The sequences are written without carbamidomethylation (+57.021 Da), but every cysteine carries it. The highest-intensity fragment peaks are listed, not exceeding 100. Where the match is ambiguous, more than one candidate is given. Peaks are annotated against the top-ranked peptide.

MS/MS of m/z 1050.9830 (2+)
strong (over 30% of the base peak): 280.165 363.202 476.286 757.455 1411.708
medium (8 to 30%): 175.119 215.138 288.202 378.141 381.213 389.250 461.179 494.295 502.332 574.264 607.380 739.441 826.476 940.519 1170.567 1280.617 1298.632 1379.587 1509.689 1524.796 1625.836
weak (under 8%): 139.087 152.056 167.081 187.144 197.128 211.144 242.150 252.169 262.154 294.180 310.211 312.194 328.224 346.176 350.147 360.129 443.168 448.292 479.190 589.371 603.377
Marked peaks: b2-H3PO4 at 167.081; y1 at 175.119; internal-LT-CO at 187.144; internal-LT-H2O at 197.128; internal-PL at 211.144; internal-LT at 215.138; internal-LQ at 242.150; b3-H3PO4 at 280.165; y2 at 288.202; internal-PLT-H2O at 294.180; internal-LTI-H2O at 310.211; internal-PLT at 312.194; internal-LTI at 328.224; a3 at 350.147; b3-H2O at 360.129; b3 at 378.141; b4-H3PO4 at 381.213; y3 at 389.250; b4-H2O at 461.179; b4 at 479.190; b5-H3PO4 at 494.295; y4 at 502.332; b5-H2O at 574.264; y5 at 603.377; b6-H3PO4 at 607.380; y7-H2O at 739.441; y7 at 757.455; y8-H3PO4 at 826.476; y9-H3PO4 at 940.519; y11-H3PO4 at 1170.567; y12-H3PO4 at 1298.632; y12-NH3 at 1379.587; y13-H3PO4 at 1411.708; y13 at 1509.689; y14-H3PO4 at 1524.796; y15-H3PO4 at 1625.836
Candidate: S(+79.97)PLTILQDDNS(+79.97)PGTLTLR
Estimated confidence: almost certain
Modifications: phosphorylation on S1 and phosphorylation on S11
Error: -1.3 ppm
Share of listed intensity explained: 81%
Precursor neutral mass: 2099.951 Da
Residues whose order the peaks leave open: S1-L3, L6-S11, P12-G13

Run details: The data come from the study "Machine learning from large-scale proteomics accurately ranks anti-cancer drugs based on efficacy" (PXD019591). The origin of the sample is Homo sapiens. Sample conditions: material: cancer cell line. The digestion used trypsin. Mass spectrometer used: Q Exactive Plus.